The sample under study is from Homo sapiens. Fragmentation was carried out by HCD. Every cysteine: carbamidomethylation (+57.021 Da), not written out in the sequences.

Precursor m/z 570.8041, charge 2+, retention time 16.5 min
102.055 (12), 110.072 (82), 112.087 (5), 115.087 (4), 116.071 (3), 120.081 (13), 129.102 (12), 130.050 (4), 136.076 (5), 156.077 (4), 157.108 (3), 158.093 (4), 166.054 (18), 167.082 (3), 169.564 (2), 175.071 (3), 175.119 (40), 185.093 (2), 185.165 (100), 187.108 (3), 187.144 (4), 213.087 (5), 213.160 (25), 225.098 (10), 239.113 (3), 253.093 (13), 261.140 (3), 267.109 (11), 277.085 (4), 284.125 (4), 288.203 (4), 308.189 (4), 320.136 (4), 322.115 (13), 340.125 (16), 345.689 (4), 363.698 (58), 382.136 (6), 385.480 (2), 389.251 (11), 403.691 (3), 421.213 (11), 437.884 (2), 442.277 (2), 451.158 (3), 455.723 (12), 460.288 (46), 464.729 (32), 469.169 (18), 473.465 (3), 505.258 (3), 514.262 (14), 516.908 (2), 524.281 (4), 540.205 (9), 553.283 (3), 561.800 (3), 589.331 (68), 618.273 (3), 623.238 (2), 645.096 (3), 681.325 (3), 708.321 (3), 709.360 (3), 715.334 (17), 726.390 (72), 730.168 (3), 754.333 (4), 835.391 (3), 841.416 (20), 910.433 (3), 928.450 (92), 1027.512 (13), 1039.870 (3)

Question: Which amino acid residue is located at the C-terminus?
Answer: R, that is, arginine.

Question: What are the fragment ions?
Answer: 175.12 is y1 +R | 288.20 is y2 +L | 389.25 is y3 +T | 460.29 is y4 +A | 589.33 is y5 +E | 726.39 is y6 +H | 363.70 is y6^2 | 841.42 is y7 +D | 421.21 is y7^2 | 928.45 is y8 +S | 464.73 is y8^2 | 1027.51 is y9 +V | 514.26 is y9^2 | 213.16 is b2 +LV | 681.33 is b6 | 157.11 is y1-H2O | 158.09 is y1-NH3 | 442.28 is y4-H2O | 709.36 is y6-NH3 | 910.43 is y8-H2O | 455.72 is y8-H2O^2 | 505.26 is y9-H2O^2 | 835.39 is b8-H2O | 185.17 is a2 | 561.80 is prec-H2O^2 | 187.11 is internal VS | 225.10 is internal DH-CO | 239.11 is internal HE-CO | 253.09 is internal DH | 267.11 is internal HE | 322.12 is internal SDH-H2O | 340.13 is internal SDH | 382.14 is internal DHE | 469.17 is internal SDHE | 102.06 is immonium E | 110.07 is immonium H | 112.09 is immonium R-NH3

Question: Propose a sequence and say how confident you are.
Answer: LVSDHEATLR
Posterior probability: 99%

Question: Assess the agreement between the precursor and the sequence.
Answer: +0.1 ppm, based on a calculated m/z of 570.8040.